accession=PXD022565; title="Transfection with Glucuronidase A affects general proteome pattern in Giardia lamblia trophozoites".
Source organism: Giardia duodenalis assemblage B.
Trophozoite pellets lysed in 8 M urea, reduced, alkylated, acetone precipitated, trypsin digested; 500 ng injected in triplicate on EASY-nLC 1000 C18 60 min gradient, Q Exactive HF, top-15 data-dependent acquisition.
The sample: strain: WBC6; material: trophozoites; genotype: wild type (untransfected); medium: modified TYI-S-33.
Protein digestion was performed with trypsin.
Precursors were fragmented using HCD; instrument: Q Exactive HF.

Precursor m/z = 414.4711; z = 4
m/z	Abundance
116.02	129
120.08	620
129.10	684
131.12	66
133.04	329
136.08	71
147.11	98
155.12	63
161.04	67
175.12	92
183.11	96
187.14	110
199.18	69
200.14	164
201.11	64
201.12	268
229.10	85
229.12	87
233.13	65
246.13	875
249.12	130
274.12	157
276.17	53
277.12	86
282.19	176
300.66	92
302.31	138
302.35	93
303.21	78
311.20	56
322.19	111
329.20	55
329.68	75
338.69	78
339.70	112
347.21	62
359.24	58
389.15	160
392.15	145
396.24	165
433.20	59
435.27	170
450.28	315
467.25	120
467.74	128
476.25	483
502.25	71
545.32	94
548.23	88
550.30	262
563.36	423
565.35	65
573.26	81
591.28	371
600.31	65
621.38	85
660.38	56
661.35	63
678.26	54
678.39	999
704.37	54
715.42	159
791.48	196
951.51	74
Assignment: AKFEDLC[Carbamidomethyl]IDLFRK
P(correct): 0.99
Close rivals: -
Molecular formula: C75H119N19O21S
Calculated monoisotopic mass: 1653.8549 Da
Error: +0.3 ppm
Share of listed intensity explained: 73%
Bond coverage: 11 of 12
From protein: Cytosolic HSP70 (QR46_4664, A0A132NNL3)
Protein positions: 325-337
Protein's organism: Giardia duodenalis
Stretches of unproven order: A1-K2
Labelled peaks: 678.39 y5, 246.13 int(LC[Carbamidomethyl]-CO), 129.10 y1-H2O, 120.08 F immonium, 476.25 b4, 563.36 y4, 591.28 b5, 133.04 C(cam) immonium, 450.28 y3, 201.12 int(DL-CO), 791.48 y6, 282.19 y4++, 396.24 y6++, 200.14 b2, 389.15 int(DLC[Carbamidomethyl]), 274.12 int(LC[Carbamidomethyl]), 392.15 int(FED), 249.12 int(FE-CO), 467.74 y7-NH3++, 467.25 y7-H2O++, 339.70 y5++, 147.11 y1, 183.11 b2-NH3, 229.12 int(DL), 277.12 int(FE), 573.26 b5-H2O, 303.21 y2, 951.51 y7, 347.21 b3, 660.38 y5-H2O, 329.20 b3-H2O, 276.17 int(KF)